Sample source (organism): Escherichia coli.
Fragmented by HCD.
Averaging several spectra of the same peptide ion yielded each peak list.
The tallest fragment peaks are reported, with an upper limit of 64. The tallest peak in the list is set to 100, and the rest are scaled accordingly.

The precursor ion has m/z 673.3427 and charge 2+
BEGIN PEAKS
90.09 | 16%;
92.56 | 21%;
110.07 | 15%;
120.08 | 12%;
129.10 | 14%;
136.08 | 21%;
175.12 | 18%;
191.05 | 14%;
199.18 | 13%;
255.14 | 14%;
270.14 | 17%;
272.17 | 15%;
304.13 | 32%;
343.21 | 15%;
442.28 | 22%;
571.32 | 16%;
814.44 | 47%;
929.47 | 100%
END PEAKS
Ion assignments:
- 175.12: y_1+ +R
- 272.17: y_2+ +P
- 343.21: y_3+ +A
- 442.28: y_4+ +V
- 571.32: y_5+ +E
- 814.44: y_8+ +GSV
- 929.47: y_9+ +N(deam)
- 191.05: b_2+ +SC
- 304.13: b_3+ +L
- 255.14: y_2-NH3+
Sequence: SCLLN(deam)GSVEVAPR (0.99)
PTMs: deamidation on N5 | Chemical formula: C56H96N16O20S | Explained intensity: 70% | Cleavages seen: 9 of 12 | Protein: ATP phosphoribosyltransferase (hisG, P60757)